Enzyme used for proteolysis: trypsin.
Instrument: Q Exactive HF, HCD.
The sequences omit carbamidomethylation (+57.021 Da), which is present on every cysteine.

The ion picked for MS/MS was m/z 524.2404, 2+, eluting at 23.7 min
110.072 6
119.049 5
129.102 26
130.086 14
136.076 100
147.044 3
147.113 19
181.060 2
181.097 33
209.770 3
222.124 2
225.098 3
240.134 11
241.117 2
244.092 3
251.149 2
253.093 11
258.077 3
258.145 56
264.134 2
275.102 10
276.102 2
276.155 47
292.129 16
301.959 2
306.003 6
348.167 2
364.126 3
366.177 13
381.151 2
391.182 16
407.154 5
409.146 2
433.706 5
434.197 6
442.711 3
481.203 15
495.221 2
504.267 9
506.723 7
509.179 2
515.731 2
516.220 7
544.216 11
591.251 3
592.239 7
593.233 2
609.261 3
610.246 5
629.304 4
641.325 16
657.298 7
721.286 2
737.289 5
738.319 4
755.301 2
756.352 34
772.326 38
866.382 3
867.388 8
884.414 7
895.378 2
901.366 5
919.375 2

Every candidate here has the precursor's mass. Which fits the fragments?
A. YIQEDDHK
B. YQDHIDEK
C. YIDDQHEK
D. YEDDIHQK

The answer is B.

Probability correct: 99%
Fragment ions: immonium H (110.07) | y(1)-H2O (129.10) | y(1)-NH3 (130.09) | immonium Y (136.08) | y(1) (147.11) | int DH-CO (225.10) | int QD (244.09) | int HI (251.15) | int DH (253.09) | y(2)-H2O (258.15) | a(2) (264.13) | b(2)-NH3 (275.10) | y(2) (276.16) | b(2) (292.13) | int DHI (366.18) | int QDH (381.15) | y(3) (391.18) | b(3) (407.15) | y(7)-H2O 2+ (433.71) | y(7)-NH3 2+ (434.20) | y(7) 2+ (442.71) | int DHID (481.20) | int HIDE (495.22) | y(4) (504.27) | p-NH3 2+ (515.73) | a(4) (516.22) | b(4) (544.22) | a(5) (629.30) | y(5) (641.33) | b(5) (657.30) | b(6)-NH3 (755.30) | y(6) (756.35) | b(6) (772.33) | y(7)-NH3 (867.39) | y(7) (884.41) | b(7) (901.37)